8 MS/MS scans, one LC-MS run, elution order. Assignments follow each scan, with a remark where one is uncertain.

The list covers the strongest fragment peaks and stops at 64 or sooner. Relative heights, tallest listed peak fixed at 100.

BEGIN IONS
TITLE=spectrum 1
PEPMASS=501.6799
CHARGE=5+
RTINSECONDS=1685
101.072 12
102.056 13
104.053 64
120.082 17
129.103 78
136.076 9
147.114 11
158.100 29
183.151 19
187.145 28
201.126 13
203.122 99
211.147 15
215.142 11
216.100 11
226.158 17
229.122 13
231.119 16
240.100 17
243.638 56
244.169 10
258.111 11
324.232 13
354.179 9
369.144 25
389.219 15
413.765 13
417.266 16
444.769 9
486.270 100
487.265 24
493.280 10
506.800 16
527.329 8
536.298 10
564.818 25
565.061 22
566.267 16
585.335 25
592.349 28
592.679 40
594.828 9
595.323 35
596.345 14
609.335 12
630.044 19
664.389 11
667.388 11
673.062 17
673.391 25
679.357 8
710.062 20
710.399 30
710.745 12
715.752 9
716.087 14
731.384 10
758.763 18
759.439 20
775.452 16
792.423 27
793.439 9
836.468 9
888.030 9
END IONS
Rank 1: MVEQELPKYFKVGEIKVPGGQK
ID confidence: 0.99
Formula: C115H186N28O32S; Error: +4.9 ppm; Protein: 2-oxoglutarate ferredoxin oxidoreductase subunit beta (SAMN02745219_02101, A0A1M6HU90); Location: 227-248; Residues whose order the peaks leave open: M1-V2, P7-K8, Y9-V12, G13-E14, I15-K16, G19-Q21
Explained peaks: y5 (486.270) | a2 (203.122) | y1-H2O (129.103) | imm M (104.053) | y5^2 (243.638) | y16^3 M+1 (592.679) | y16^3 (592.349) | y6 (585.335) | y18^3 M+1 (673.391) | y17^3 (630.044) | internal LP-CO (183.151) | y20^3 (758.763) | y18^3 (673.062) | internal EQ-H2O (240.100) | imm F (120.082) | internal PK (226.158) | b2 (231.119) | y14^2 (775.452) | y10^2 (506.800) | y4 (389.219) | internal LP (211.147) | y19^3 M+1 (716.087) | imm E (102.056) | internal VE (229.122) | internal VE-CO (201.126) | y8^2 (413.765) | imm Q (101.072) | internal EQ (258.111) | y1 (147.114) | internal PKYFK (664.389) | y16^2 (888.030) | y19^3 (715.752) | imm Y (136.076)

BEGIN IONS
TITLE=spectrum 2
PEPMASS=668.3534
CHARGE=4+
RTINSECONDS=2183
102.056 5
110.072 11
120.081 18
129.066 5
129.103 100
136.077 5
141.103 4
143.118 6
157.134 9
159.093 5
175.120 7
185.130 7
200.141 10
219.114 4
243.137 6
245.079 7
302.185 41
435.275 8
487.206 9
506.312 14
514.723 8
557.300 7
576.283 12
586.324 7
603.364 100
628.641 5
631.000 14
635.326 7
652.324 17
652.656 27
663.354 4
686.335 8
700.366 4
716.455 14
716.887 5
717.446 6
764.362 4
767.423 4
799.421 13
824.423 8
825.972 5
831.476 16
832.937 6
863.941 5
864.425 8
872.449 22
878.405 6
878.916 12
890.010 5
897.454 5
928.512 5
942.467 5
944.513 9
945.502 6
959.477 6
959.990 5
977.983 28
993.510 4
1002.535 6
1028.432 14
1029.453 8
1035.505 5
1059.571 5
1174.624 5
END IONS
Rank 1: AKDELEIKPFTSHDDLDIPAFLR
ID confidence: 0.99
Formula: C121H188N30O38; Error: +5.4 ppm; Protein: Cell division protein FtsZ (ftsZ, A0A1M6CE60); Location: 325-347; Residues whose order the peaks leave open: A1-K2, D3-L5, P9-F10, T11-H13, F21-L22
Explained peaks: y5 (603.364) | y5^2 (302.185) | b17^2 (977.983) | b17^3 M+1 (652.656) | y15^2 (872.449) | imm F (120.081) | b17^3 (652.324) | y7 (831.476) | y4 (506.312) | y6 (716.455) | b7 (799.421) | b15^3 (576.283) | imm H (110.072) | b2 (200.141) | internal DELE (487.206) | y21^3 (824.423) | y3 (435.275) | b6 (686.335) | internal DE (245.079) | y1 (175.120) | b10^2 (586.324) | b5 (557.300) | internal EL (243.137) | y10 (1174.624) | imm E (102.056) | y9 (1059.571) | y15-NH3^2 (863.941) | internal AF (219.114)

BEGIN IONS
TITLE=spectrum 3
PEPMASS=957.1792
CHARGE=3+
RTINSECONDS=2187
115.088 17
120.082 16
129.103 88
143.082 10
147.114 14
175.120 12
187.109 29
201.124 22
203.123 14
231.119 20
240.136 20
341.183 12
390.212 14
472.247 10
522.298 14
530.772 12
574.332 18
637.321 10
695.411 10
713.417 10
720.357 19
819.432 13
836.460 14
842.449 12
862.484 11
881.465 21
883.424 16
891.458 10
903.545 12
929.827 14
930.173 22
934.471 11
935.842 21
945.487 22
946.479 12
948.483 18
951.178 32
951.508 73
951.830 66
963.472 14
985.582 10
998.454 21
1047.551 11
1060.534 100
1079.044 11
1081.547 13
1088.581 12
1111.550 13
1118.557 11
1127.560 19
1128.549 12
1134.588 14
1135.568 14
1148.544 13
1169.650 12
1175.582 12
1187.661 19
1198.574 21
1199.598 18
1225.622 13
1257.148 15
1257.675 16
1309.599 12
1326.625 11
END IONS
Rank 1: EVKDKIFDLVVEKQSIDVM[+15.9949]DDFLK
ID confidence: 0.90
Formula: C129H209N29O42S; Error: +11.4 ppm; Protein: Uncharacterized protein (SAMN02745219_03056, A0A1M6L4V5); Location: 71-94; Residues whose order the peaks leave open: E1-K3, F7-L9, V11-K13, V18-M19, D21-L23
Explained peaks: y1-H2O (129.103) | precursor-NH3^3 (951.508) | precursor-H2O^3 (951.178) | a2 (201.124) | y8 (998.454) | precursor-CH4SO^3 (935.842) | y10 (1198.574) | y6-CH4SO (720.357) | b10 (1187.661) | imm F (120.082) | y7 (883.424) | y21^2 (1257.148) | b14^2 (836.460) | y4 (522.298) | y19^2 (1135.568) | y1 (147.114) | y9 (1111.550) | y7-CH4SO (819.432) | b9 (1088.581) | y11-NH3 (1309.599) | b10-H2O (1169.650) | y11 (1326.625) | y18^2 (1079.044) | b4 (472.247) | b6-H2O (695.411) | y5 (637.321) | b6 (713.417) | y15^2 (891.458)

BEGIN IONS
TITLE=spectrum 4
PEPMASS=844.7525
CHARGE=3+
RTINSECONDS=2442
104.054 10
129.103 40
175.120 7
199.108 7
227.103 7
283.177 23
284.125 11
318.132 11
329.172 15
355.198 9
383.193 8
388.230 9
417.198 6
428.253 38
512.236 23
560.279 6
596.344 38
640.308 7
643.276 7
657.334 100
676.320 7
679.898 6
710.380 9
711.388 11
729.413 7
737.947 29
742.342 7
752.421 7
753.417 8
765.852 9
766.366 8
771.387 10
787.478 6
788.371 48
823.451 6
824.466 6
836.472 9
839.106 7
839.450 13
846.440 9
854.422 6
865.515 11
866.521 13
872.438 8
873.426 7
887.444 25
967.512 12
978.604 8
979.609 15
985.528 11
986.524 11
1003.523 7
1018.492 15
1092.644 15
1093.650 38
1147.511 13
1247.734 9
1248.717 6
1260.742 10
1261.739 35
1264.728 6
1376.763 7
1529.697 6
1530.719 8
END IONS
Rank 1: TTDVTGTITLPEGVEMVMPGDNVR
ID confidence: 0.99
Formula: C106H178N28O39S2; Error: +4.3 ppm; Protein: Elongation factor Tu (tuf, A0A1M6M036); Location: 341-364; Residues whose order the peaks leave open: T1-D3, T5-T7, T9-L10, P11-V14, G20-D21, N22-V23
Explained peaks: y6 (657.334) | y7 (788.371) | y8 (887.444) | internal PEGVE (512.236) | y9 (1018.492) | y6^2 (329.172) | y10 (1147.511) | b10-H2O M+1 (986.524) | b10-H2O (985.528) | b3 (318.132) | internal PEG (284.125) | b8-H2O (771.387) | imm M (104.054) | y3 (388.230) | y16^2 (872.438) | internal PEGV (383.193) | b10 (1003.523) | internal PEGVEM (643.276) | y6-NH3 (640.308) | y1 (175.120) | b7 (676.320) | y5 (560.279) | y14 (1529.697) | b4 (417.198)

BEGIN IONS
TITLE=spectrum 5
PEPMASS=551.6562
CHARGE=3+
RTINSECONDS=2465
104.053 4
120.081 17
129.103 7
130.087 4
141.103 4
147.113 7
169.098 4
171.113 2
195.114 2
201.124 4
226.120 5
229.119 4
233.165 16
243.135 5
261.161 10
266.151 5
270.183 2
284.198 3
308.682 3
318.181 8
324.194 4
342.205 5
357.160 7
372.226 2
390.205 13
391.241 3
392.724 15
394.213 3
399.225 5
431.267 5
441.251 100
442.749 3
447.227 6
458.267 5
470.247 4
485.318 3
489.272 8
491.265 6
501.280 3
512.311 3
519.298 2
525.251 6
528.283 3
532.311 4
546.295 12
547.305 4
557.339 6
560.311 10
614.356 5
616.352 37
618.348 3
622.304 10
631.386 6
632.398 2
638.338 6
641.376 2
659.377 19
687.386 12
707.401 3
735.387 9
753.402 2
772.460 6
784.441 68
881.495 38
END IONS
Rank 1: FLEVIGLPPAPQMIK
ID confidence: 0.95
Formula: C79H129N17O19S; Error: +5.8 ppm; Protein: Dissimilatory sulfite reductase alpha subunit (SAMN02745219_00872, A0A1M6D9M2); Location: 425-439; Residues whose order the peaks leave open: F1-L2, I5-G6, M13-I14
Explained peaks: y8^2 (441.251) | y7 (784.441) | y8 (881.495) | y5 (616.352) | b6 (659.377) | imm F (120.081) | a2 (233.165) | y7^2 (392.724) | b3 (390.205) | y6 (687.386) | internal PPAPQM (622.304) | b2 (261.161) | b4 (489.272) | y1-H2O (129.103) | y1 (147.113) | internal PQM (357.160) | internal PAPQMI (638.338) | b7 (772.460) | a6 (631.386) | internal PPAPQ (491.265) | internal PAPQM (525.251) | internal EVIG (399.225) | internal LEV (342.205) | internal PPA (266.151) | internal PQ (226.120) | internal LE (243.135) | internal PQMI (470.247) | y1-NH3 (130.087) | internal EV (229.119) | internal PA-CO (141.103) | internal PA (169.098) | imm M (104.053) | internal LEV-H2O (324.194) | internal EV-CO (201.124) | internal PAPQ (394.213) | y5^2 (308.682) | y3 (391.241) | internal IGL (284.198) | internal PP (195.114) | internal VIG (270.183) | internal IG (171.113) | y4 (519.298)

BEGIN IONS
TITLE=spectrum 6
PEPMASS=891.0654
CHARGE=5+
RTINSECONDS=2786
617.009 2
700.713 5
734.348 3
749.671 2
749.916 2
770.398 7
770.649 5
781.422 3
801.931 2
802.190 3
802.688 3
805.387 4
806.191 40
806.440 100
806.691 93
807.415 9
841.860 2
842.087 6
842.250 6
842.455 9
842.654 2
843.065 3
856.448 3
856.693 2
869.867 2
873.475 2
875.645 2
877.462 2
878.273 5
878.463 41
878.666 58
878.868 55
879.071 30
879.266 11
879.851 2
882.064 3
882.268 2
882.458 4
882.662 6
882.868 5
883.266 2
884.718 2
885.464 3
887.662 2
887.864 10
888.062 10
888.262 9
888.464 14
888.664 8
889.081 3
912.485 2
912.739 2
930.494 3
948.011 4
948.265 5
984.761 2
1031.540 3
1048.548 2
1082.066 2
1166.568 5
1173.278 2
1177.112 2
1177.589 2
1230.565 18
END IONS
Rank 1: M[+15.9949]DMNRPLAAVDPEIARAIELELGRQRDTLELIASENAASR
ID confidence: 0.40
Alternative assignments: MDM[+15.9949]NRPLAAVDPEIARAIELELGRQRDTLELIASENAASR [0.15]
Explained peaks (top candidate): y16-H2O^2 (878.463) | b11 (1230.565) | precursor-NH3^5 M+2 (888.062) | precursor-NH3^5 M+1 (887.864) | precursor-NH3^5 M+3 (888.262) | y19^3 (700.713) | b11-CH4SO (1166.568) | y8 (805.387) | y7 (734.348) | y21^3 (781.422) | y10 (1031.540) | precursor-NH3^5 (887.662)

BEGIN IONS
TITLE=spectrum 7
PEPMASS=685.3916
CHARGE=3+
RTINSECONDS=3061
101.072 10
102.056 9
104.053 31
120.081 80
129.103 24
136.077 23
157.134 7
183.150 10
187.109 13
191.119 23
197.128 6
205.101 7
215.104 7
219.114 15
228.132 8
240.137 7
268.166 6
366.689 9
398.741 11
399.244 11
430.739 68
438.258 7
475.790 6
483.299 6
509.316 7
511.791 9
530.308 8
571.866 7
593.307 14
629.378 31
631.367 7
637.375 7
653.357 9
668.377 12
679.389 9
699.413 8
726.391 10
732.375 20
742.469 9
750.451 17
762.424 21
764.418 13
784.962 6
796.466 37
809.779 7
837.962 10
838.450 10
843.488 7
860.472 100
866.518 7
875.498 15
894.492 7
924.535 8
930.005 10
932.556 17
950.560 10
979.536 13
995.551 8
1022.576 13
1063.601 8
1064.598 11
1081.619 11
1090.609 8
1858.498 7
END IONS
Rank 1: LGPIQQIISMIPGLGNM[+15.9949]KK
ID confidence: 0.90
Formula: C91H160N24O25S2; Error: +5.0 ppm; Protein: Signal recognition particle protein (ffh, A0A1M6KU80); Location: 334-352; Residues whose order the peaks leave open: L1-P3, I4-Q5, I8-S9, P12-L14, G15-K19
Explained peaks: y8 (860.472) | y8^2 (430.739) | y8-CH4SO (796.466) | imm M (104.053) | y1-H2O (129.103) | b7 (750.451) | b9-H2O (932.556) | y5 (593.307) | y14-H2O^2 (764.418) | b10 (1081.619) | y8-CH4SO^2 M+1 (399.244) | y8-CH4SO^2 (398.741) | b10-NH3 (1064.598) | imm Q (101.072) | b9 (950.560) | precursor-H2O^3 (679.389) | b10-H2O (1063.601) | b6 (637.375) | b5 (509.316) | b3 (268.166)

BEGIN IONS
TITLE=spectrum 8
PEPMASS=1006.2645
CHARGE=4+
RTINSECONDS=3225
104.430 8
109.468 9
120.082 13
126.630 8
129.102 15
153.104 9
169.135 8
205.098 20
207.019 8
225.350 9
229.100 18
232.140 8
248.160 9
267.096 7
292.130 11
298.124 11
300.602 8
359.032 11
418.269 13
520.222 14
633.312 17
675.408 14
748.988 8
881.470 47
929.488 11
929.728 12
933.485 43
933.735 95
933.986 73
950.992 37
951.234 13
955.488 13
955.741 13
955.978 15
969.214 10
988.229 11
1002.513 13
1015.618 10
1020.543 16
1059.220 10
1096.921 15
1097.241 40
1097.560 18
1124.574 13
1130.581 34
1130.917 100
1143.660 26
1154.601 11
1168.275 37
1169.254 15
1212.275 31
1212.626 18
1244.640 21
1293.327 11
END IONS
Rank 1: FGSPMITNDGVTIAREIELTDPFENMGAQLVKEVATK
ID confidence: 0.90
Formula: C176H285N45O58S2; Error: +2.8 ppm; Protein: Chaperonin GroEL (groEL, A0A1M6E6S5); Location: 44-80; Residues whose order the peaks leave open: F1-G2, P4-M5, T7-D9, G10-D21, P22-M26, G27-A28, Q29-V31, K32-E33, V34-A35, T36-K37
Explained peaks: y31^3 M+1 (1130.917) | y34^4 M+1 (933.735) | y34^4 M+2 (933.986) | y16^2 (881.470) | y34^4 (933.485) | y32^3 (1168.275) | y31^3 (1130.581) | y11 (1143.660) | b2 (205.098) | b6 (633.312) | y28^3 (1020.543) | y1-H2O (129.102) | b5 (520.222) | y6 (675.408) | y4 (418.269) | imm F (120.082) | b3 (292.130) | y9 (1015.618) | y2 (248.160)

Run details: Organism: Desulfofundulus sp. TPOSR. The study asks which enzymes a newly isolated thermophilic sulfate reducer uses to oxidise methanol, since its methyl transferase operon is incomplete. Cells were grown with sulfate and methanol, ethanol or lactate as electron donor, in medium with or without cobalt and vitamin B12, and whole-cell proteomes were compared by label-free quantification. Cell pellets sonicated in Tris-HCl, reduced (DTT), denatured (urea), alkylated (acrylamide), protein aggregation capture on magnetic beads, trypsin digestion, C8 cleanup; nanoLC C18 50 min gradient, Orbitrap Exploris 480 MS/MS, label-free quantification. The sample: strain: TPOSR (DSM 110707); genome: GCF_011393055.1; material: cells; treatment: lactate (20 mM) as electron donor; time: mid-exponential phase. Protein cleavage by trypsin. Instrument: Orbitrap Exploris 480, HCD.